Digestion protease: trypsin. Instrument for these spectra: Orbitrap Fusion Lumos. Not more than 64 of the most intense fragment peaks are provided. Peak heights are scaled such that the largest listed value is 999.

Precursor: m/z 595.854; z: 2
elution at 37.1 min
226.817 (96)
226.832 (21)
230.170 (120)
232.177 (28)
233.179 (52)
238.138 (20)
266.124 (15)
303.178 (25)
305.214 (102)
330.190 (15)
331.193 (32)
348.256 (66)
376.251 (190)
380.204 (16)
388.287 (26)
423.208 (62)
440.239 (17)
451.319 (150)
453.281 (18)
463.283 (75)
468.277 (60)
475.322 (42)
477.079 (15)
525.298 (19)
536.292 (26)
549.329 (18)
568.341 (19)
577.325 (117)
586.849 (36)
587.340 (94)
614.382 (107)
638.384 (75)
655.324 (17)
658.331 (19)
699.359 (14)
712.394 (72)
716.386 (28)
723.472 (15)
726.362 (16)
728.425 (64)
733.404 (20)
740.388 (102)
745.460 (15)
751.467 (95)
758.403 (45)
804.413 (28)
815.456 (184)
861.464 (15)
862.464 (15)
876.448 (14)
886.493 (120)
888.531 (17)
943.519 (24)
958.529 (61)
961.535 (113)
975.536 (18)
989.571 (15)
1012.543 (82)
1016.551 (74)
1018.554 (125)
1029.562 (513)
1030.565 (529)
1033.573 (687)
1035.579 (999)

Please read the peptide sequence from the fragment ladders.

For the precursor at m/z 595.854 in charge state 2+, the neutral mass is 1189.693 Da.

With water plus a proton (19.018) as the starting point, the y ladder from the C-terminus reads:
y2 303.178: +284.160 = a mass that would fit Q + R
y3 440.239: +137.061 = H
y5 716.386: +276.147 = a mass that would fit L/I + Y
y6 815.456: +99.070 = V
Delta (MH+ - last y): 375.24 = A with the terminal +304.21

The b series is read from the N-terminus and starts from a proton (1.007):
b1 376.251: +375.244 = A with the terminal +304.21
b2 475.322: +99.071 = V
b3 638.384: +163.062 = Y
b4 751.467: +113.083 = L/I
b5 888.531: +137.064 = H
Step from the final b ion to the whole peptide (MH+ - H2O): 284.16 = a mass that would fit Q + R

That gives (tmtpro)-AVYLH<gap 284.160>; these steps do not settle the rest. Leu and Ile weigh the same, so both are written L.

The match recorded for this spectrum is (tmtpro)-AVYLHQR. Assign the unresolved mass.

284.160: QR, 284.160 by calculation
The whole peptide comes to 1189.689 Da, against 1189.693 measured.

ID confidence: very likely, 95%
Assignments:
376.251 b1
815.456 y6
305.214 tag ion
751.467 b4
587.340 precursor-NH3^2
638.384 b3
348.256 a1
423.208 y3-NH3
475.322 b2
586.849 precursor-H2O^2
716.386 y5
536.292 y4-NH3
303.178 y2
440.239 y3
888.531 b5
723.472 a4
699.359 y5-NH3